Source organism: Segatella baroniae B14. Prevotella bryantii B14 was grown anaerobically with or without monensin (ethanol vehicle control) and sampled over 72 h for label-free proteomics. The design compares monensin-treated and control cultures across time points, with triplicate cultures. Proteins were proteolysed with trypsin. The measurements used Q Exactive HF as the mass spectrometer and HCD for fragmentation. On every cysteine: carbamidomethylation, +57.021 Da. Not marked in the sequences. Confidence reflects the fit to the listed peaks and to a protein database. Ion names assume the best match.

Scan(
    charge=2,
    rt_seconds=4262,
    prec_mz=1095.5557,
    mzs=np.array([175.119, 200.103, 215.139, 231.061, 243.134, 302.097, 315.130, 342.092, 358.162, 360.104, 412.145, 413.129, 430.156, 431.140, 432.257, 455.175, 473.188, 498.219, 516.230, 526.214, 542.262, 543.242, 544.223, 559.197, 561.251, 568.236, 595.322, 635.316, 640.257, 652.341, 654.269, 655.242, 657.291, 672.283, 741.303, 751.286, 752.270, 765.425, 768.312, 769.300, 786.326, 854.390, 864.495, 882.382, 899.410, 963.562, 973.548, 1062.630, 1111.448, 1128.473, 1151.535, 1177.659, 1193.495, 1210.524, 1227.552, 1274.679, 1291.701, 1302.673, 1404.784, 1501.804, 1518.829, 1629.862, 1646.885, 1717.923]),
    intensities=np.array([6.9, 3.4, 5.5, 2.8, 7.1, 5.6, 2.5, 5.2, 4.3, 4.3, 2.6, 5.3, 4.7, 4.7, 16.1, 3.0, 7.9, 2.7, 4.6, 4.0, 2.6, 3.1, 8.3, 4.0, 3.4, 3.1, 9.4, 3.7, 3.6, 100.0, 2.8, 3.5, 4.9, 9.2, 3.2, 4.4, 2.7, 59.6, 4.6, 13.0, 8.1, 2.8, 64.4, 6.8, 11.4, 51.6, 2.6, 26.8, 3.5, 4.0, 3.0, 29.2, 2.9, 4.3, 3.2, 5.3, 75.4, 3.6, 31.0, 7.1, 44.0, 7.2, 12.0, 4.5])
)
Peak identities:
mz,ion
175.119,y1
432.257,y4
595.322,y5
652.341,y6
765.425,y7
864.495,y8
963.562,y9
1062.630,y10
1177.659,y11
1291.701,y12
1404.784,y13
1518.829,y14
1646.885,y15
1717.923,y16
243.134,b2
358.162,b3
473.188,b4
544.223,b5
672.283,b6
786.326,b7
899.410,b8
1128.473,b10
1227.552,b11
635.316,y6-NH3
1274.679,y12-NH3
1501.804,y14-NH3
1629.862,y15-NH3
455.175,b4-H2O
526.214,b5-H2O
654.269,b6-H2O
768.312,b7-H2O
769.300,b7-NH3
882.382,b8-NH3
1111.448,b10-NH3
1210.524,b11-NH3
215.139,a2
516.230,a5
200.103,int. AQ
231.061,int. DD
302.097,int. DDA
315.130,int. DAQ
342.092,int. EDD-H2O
360.104,int. EDD
430.156,int. DDAQ
431.140,int. EDDA
Proposed peptide: LEDDAQNLNDVVVIGYGTVR
Confidence: secure, 99%
PTMs: none
Calculated monoisotopic mass: 2189.0964 Da
Precursor error: +0.2 ppm
From protein: Outer membrane protein (PBR_0606, D8DZK0)
Location: 83-102
Organism: Segatella baroniae
Stretches of unproven order: L1-E2, G17-V19